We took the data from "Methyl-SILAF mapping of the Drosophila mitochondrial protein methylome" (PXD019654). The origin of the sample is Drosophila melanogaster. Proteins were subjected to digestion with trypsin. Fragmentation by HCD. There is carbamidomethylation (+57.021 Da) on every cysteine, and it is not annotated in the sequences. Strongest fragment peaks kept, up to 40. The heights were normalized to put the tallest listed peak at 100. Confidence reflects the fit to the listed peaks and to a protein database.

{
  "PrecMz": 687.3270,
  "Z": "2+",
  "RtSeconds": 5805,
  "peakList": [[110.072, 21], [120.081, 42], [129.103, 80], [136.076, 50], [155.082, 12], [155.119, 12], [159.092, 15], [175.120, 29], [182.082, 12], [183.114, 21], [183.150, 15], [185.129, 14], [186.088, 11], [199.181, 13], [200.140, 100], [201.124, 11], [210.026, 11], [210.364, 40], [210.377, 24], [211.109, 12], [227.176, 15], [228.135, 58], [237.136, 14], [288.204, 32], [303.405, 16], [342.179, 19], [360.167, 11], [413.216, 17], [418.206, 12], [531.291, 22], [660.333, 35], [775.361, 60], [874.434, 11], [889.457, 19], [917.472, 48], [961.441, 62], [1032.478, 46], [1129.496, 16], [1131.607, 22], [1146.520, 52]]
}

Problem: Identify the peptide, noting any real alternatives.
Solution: NLNAWDEINER
Posterior probability: 99%

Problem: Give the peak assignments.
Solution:
ion	m/z
imm W	159.092
y1	175.120
int. NA	186.088
a2	200.140
b2-NH3	211.109
b2	228.135
b3	342.179
b4	413.216
y3	418.206
y4	531.291
y5	660.333
y6	775.361
y7	961.441
y8	1032.478
y9-NH3	1129.496
y9	1146.520

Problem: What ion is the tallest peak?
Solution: For m/z 200.140, the assignment is a2: the first 2 residues (NL), charge 1+, minus CO.

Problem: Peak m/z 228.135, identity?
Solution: m/z 228.135 is due to b2, that is, the first 2 residues (NL), charge 1+.

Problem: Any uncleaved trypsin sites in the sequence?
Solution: Zero.

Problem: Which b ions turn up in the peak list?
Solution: b2, b3 and b4.